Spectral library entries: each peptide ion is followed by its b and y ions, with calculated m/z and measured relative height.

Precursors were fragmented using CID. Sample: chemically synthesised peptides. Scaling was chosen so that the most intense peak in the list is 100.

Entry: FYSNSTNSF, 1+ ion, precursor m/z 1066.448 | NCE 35
	m/z=311.139, ab=2, annotation=b2+
	m/z=367.161, ab=2, annotation=y3+
	m/z=398.171, ab=3, annotation=b3+
	m/z=468.209, ab=9, annotation=y4+
	m/z=512.214, ab=17, annotation=b4+
	m/z=555.241, ab=18, annotation=y5+
	m/z=599.246, ab=30, annotation=b5+
	m/z=669.284, ab=16, annotation=y6+
	m/z=700.294, ab=24, annotation=b6+
	m/z=756.316, ab=72, annotation=y7+
	m/z=814.337, ab=55, annotation=b7+
	m/z=901.369, ab=100, annotation=b8+
	m/z=919.379, ab=11, annotation=y8+

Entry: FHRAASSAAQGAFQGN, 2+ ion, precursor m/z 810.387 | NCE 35
	m/z=285.135, ab=5, annotation=b2+
	m/z=318.141, ab=2, annotation=y3+
	m/z=441.236, ab=5, annotation=b3+
	m/z=465.209, ab=8, annotation=y4+
	m/z=512.273, ab=5, annotation=b4+
	m/z=514.257, ab=1, annotation=b10++
	m/z=536.246, ab=8, annotation=y5+
	m/z=542.768, ab=4, annotation=b11++
	m/z=578.286, ab=13, annotation=b12++
	m/z=583.310, ab=23, annotation=b5+
	m/z=593.268, ab=15, annotation=y6+
	m/z=651.821, ab=38, annotation=b13++
	m/z=668.324, ab=4, annotation=y14++
	m/z=670.342, ab=12, annotation=b6+
	m/z=715.850, ab=100, annotation=b14++
	m/z=721.326, ab=19, annotation=y7+
	m/z=736.853, ab=9, annotation=y15++
	m/z=744.361, ab=91, annotation=b15++
	m/z=757.374, ab=10, annotation=b7+
	m/z=792.363, ab=99, annotation=y8+
	m/z=828.411, ab=33, annotation=b8+
	m/z=863.401, ab=2, annotation=y9+
	m/z=899.448, ab=34, annotation=b9+
	m/z=950.433, ab=3, annotation=y10+
	m/z=1027.507, ab=63, annotation=b10+
	m/z=1037.465, ab=14, annotation=y11+
	m/z=1084.528, ab=11, annotation=b11+
	m/z=1108.502, ab=3, annotation=y12+
	m/z=1155.565, ab=35, annotation=b12+
	m/z=1179.539, ab=8, annotation=y13+
	m/z=1302.634, ab=26, annotation=b13+
	m/z=1335.640, ab=15, annotation=y14+

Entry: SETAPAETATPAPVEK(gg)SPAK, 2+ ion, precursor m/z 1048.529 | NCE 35
	m/z=315.203, ab=2, annotation=y3+
	m/z=402.235, ab=3, annotation=y4+
	m/z=644.373, ab=6, annotation=y5+
	m/z=655.359, ab=1, annotation=y12++
	m/z=686.299, ab=3, annotation=b7+
	m/z=770.404, ab=2, annotation=y14++
	m/z=773.415, ab=6, annotation=y6+
	m/z=787.347, ab=3, annotation=b8+
	m/z=854.449, ab=24, annotation=y16++
	m/z=858.384, ab=3, annotation=b9+
	m/z=889.968, ab=5, annotation=y17++
	m/z=940.492, ab=3, annotation=y18++
	m/z=959.432, ab=9, annotation=b10+
	m/z=969.536, ab=22, annotation=y8+
	m/z=1040.573, ab=1, annotation=y9+
	m/z=1127.521, ab=3, annotation=b12+
	m/z=1137.626, ab=100, annotation=y10+
	m/z=1238.674, ab=36, annotation=y11+
	m/z=1309.711, ab=15, annotation=y12+
	m/z=1323.643, ab=1, annotation=b14+
	m/z=1410.759, ab=17, annotation=y13+
	m/z=1539.801, ab=4, annotation=y14+
	m/z=1610.838, ab=2, annotation=y15+
	m/z=1694.823, ab=2, annotation=b16+
	m/z=1707.891, ab=9, annotation=y16+
	m/z=1781.855, ab=2, annotation=b17+

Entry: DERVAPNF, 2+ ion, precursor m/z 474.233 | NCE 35
	m/z=166.086, ab=12, annotation=y1+
	m/z=245.077, ab=1, annotation=b2+
	m/z=280.129, ab=3, annotation=y2+
	m/z=334.672, ab=2, annotation=b6++
	m/z=377.182, ab=92, annotation=y3+
	m/z=391.693, ab=12, annotation=b7++
	m/z=401.178, ab=6, annotation=b3+
	m/z=448.219, ab=8, annotation=y4+
	m/z=500.246, ab=8, annotation=b4+
	m/z=547.287, ab=2, annotation=y5+
	m/z=571.283, ab=100, annotation=b5+
	m/z=668.336, ab=3, annotation=b6+
	m/z=703.389, ab=2, annotation=y6+
	m/z=782.379, ab=30, annotation=b7+

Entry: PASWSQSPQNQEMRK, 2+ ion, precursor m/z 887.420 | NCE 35
	m/z=256.129, ab=3, annotation=b3+
	m/z=303.214, ab=3, annotation=y2+
	m/z=434.254, ab=9, annotation=y3+
	m/z=442.208, ab=6, annotation=b4+
	m/z=515.759, ab=3, annotation=y8++
	m/z=529.241, ab=5, annotation=b5+
	m/z=559.275, ab=2, annotation=y9++
	m/z=563.297, ab=11, annotation=y4+
	m/z=623.304, ab=1, annotation=y10++
	m/z=657.299, ab=8, annotation=b6+
	m/z=666.820, ab=9, annotation=y11++
	m/z=691.356, ab=11, annotation=y5+
	m/z=744.331, ab=11, annotation=b7+
	m/z=759.860, ab=25, annotation=y12++
	m/z=803.376, ab=51, annotation=y13++
	m/z=805.398, ab=23, annotation=y6+
	m/z=814.368, ab=26, annotation=b14++
	m/z=838.894, ab=14, annotation=y14++
	m/z=841.384, ab=3, annotation=b8+
	m/z=933.457, ab=4, annotation=y7+
	m/z=969.442, ab=3, annotation=b9+
	m/z=1030.510, ab=100, annotation=y8+
	m/z=1083.485, ab=4, annotation=b10+
	m/z=1117.542, ab=57, annotation=y9+
	m/z=1211.544, ab=6, annotation=b11+
	m/z=1245.600, ab=20, annotation=y10+
	m/z=1332.632, ab=37, annotation=y11+
	m/z=1340.587, ab=6, annotation=b12+
	m/z=1471.627, ab=1, annotation=b13+
	m/z=1518.712, ab=3, annotation=y12+
	m/z=1605.744, ab=1, annotation=y13+

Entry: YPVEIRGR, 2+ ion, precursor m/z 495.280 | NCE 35
	m/z=175.119, ab=6, annotation=y1+
	m/z=232.140, ab=7, annotation=y2+
	m/z=251.166, ab=9, annotation=y4++
	m/z=261.123, ab=10, annotation=b2+
	m/z=315.688, ab=9, annotation=y5++
	m/z=360.192, ab=6, annotation=b3+
	m/z=365.222, ab=13, annotation=y6++
	m/z=379.713, ab=2, annotation=b6++
	m/z=388.242, ab=4, annotation=y3+
	m/z=408.224, ab=3, annotation=b7++
	m/z=413.748, ab=100, annotation=y7++
	m/z=489.234, ab=14, annotation=b4+
	m/z=501.326, ab=13, annotation=y4+
	m/z=602.318, ab=2, annotation=b5+
	m/z=630.368, ab=16, annotation=y5+
	m/z=729.437, ab=13, annotation=y6+
	m/z=758.420, ab=4, annotation=b6+
	m/z=815.441, ab=5, annotation=b7+
	m/z=826.489, ab=3, annotation=y7+

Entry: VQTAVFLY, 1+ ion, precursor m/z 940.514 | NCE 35
	m/z=329.182, ab=2, annotation=b3+
	m/z=400.219, ab=3, annotation=b4+
	m/z=442.234, ab=2, annotation=y3+
	m/z=499.287, ab=19, annotation=b5+
	m/z=541.302, ab=3, annotation=y4+
	m/z=612.339, ab=10, annotation=y5+
	m/z=646.356, ab=31, annotation=b6+
	m/z=713.387, ab=12, annotation=y6+
	m/z=759.440, ab=100, annotation=b7+

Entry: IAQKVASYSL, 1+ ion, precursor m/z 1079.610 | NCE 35
	m/z=441.282, ab=5, annotation=b4+
	m/z=540.350, ab=13, annotation=b5+
	m/z=611.388, ab=23, annotation=b6+
	m/z=698.420, ab=22, annotation=b7+
	m/z=767.430, ab=6, annotation=y7+
	m/z=861.483, ab=100, annotation=b8+
	m/z=895.488, ab=6, annotation=y8+
	m/z=948.515, ab=53, annotation=b9+
	m/z=966.525, ab=7, annotation=y9+

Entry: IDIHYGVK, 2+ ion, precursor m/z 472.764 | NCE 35
	m/z=147.113, ab=3, annotation=y1+
	m/z=229.118, ab=18, annotation=b2+
	m/z=233.637, ab=7, annotation=y4++
	m/z=246.181, ab=3, annotation=y2+
	m/z=302.166, ab=6, annotation=y5++
	m/z=303.203, ab=8, annotation=y3+
	m/z=342.202, ab=3, annotation=b3+
	m/z=358.708, ab=100, annotation=y6++
	m/z=416.222, ab=35, annotation=y7++
	m/z=466.266, ab=26, annotation=y4+
	m/z=479.261, ab=2, annotation=b4+
	m/z=603.325, ab=34, annotation=y5+
	m/z=642.325, ab=6, annotation=b5+
	m/z=699.346, ab=3, annotation=b6+
	m/z=716.409, ab=44, annotation=y6+
	m/z=798.414, ab=15, annotation=b7+
	m/z=831.436, ab=22, annotation=y7+

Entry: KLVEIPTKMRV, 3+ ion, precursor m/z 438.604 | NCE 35
	m/z=171.131, ab=1, annotation=b3++
	m/z=242.186, ab=2, annotation=b2+
	m/z=267.165, ab=1, annotation=y4++
	m/z=340.721, ab=3, annotation=b6++
	m/z=341.255, ab=2, annotation=b3+
	m/z=366.215, ab=24, annotation=y6++
	m/z=422.757, ab=90, annotation=y7++
	m/z=455.292, ab=2, annotation=b8++
	m/z=470.297, ab=10, annotation=b4+
	m/z=487.279, ab=7, annotation=y8++
	m/z=533.323, ab=5, annotation=y4+
	m/z=536.813, ab=62, annotation=y9++
	m/z=583.381, ab=5, annotation=b5+
	m/z=593.355, ab=100, annotation=y10++
	m/z=598.863, ab=7, annotation=b10++
	m/z=634.370, ab=5, annotation=y5+
	m/z=731.423, ab=15, annotation=y6+
	m/z=844.507, ab=2, annotation=y7+
	m/z=973.550, ab=1, annotation=y8+

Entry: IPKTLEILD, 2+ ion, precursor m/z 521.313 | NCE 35
	m/z=211.144, ab=3, annotation=b2+
	m/z=247.129, ab=18, annotation=y2+
	m/z=339.239, ab=3, annotation=b3+
	m/z=341.710, ab=1, annotation=b6++
	m/z=360.213, ab=4, annotation=y3+
	m/z=398.252, ab=21, annotation=b7++
	m/z=454.794, ab=78, annotation=b8++
	m/z=464.771, ab=54, annotation=y8++
	m/z=489.255, ab=5, annotation=y4+
	m/z=553.371, ab=8, annotation=b5+
	m/z=602.340, ab=1, annotation=y5+
	m/z=682.413, ab=21, annotation=b6+
	m/z=703.387, ab=2, annotation=y6+
	m/z=795.497, ab=100, annotation=b7+
	m/z=831.482, ab=10, annotation=y7+
	m/z=908.582, ab=10, annotation=b8+
	m/z=928.535, ab=21, annotation=y8+

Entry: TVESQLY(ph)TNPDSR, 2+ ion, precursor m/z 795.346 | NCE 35
	m/z=262.151, ab=22, annotation=y2+
	m/z=330.166, ab=8, annotation=b3+
	m/z=345.164, ab=3, annotation=y6++
	m/z=377.178, ab=5, annotation=y3+
	m/z=417.198, ab=5, annotation=b4+
	m/z=474.231, ab=75, annotation=y4+
	m/z=523.221, ab=5, annotation=y8++
	m/z=545.257, ab=10, annotation=b5+
	m/z=587.250, ab=5, annotation=y9++
	m/z=588.274, ab=40, annotation=y5+
	m/z=630.766, ab=19, annotation=y10++
	m/z=658.341, ab=23, annotation=b6+
	m/z=689.321, ab=78, annotation=y6+
	m/z=695.288, ab=55, annotation=y11++
	m/z=744.822, ab=2, annotation=y12++
	m/z=901.370, ab=33, annotation=b7+
	m/z=932.351, ab=100, annotation=y7+
	m/z=1002.418, ab=16, annotation=b8+
	m/z=1045.435, ab=81, annotation=y8+
	m/z=1116.461, ab=46, annotation=b9+
	m/z=1173.494, ab=3, annotation=y9+
	m/z=1213.514, ab=3, annotation=b10+
	m/z=1260.526, ab=42, annotation=y10+
	m/z=1328.541, ab=12, annotation=b11+
	m/z=1389.568, ab=8, annotation=y11+
	m/z=1415.573, ab=4, annotation=b12+

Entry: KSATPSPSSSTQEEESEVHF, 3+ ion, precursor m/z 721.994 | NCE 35
	m/z=287.171, ab=3, annotation=b3+
	m/z=303.145, ab=28, annotation=y2+
	m/z=374.169, ab=1, annotation=y6++
	m/z=388.219, ab=29, annotation=b4+
	m/z=402.214, ab=22, annotation=y3+
	m/z=422.214, ab=1, annotation=b9++
	m/z=438.690, ab=3, annotation=y7++
	m/z=465.730, ab=4, annotation=b10++
	m/z=485.272, ab=6, annotation=b5+
	m/z=503.212, ab=10, annotation=y8++
	m/z=516.254, ab=7, annotation=b11++
	m/z=531.256, ab=46, annotation=y4+
	m/z=567.241, ab=17, annotation=y9++
	m/z=572.304, ab=26, annotation=b6+
	m/z=580.283, ab=38, annotation=b12++
	m/z=617.765, ab=17, annotation=y10++
	m/z=618.288, ab=71, annotation=y5+
	m/z=644.804, ab=85, annotation=b13++
	m/z=661.281, ab=16, annotation=y11++
	m/z=669.357, ab=6, annotation=b7+
	m/z=704.797, ab=100, annotation=y12++
	m/z=709.326, ab=28, annotation=b14++
	m/z=747.331, ab=57, annotation=y6+
	m/z=748.313, ab=22, annotation=y13++
	m/z=756.389, ab=17, annotation=b8+
	m/z=773.847, ab=80, annotation=b15++
	m/z=796.839, ab=28, annotation=y14++
	m/z=817.363, ab=58, annotation=b16++
	m/z=840.355, ab=6, annotation=y15++
	m/z=843.421, ab=13, annotation=b9+
	m/z=876.373, ab=62, annotation=y7+
	m/z=881.884, ab=36, annotation=b17++
	m/z=888.882, ab=43, annotation=y16++
	m/z=930.453, ab=16, annotation=b10+
	m/z=931.419, ab=83, annotation=b18++
	m/z=939.405, ab=9, annotation=y17++
	m/z=974.924, ab=3, annotation=y18++
	m/z=999.948, ab=43, annotation=b19++
	m/z=1005.416, ab=57, annotation=y8+
	m/z=1031.500, ab=17, annotation=b11+
	m/z=1133.475, ab=17, annotation=y9+
	m/z=1159.559, ab=13, annotation=b12+
	m/z=1234.522, ab=3, annotation=y10+
	m/z=1288.602, ab=3, annotation=b13+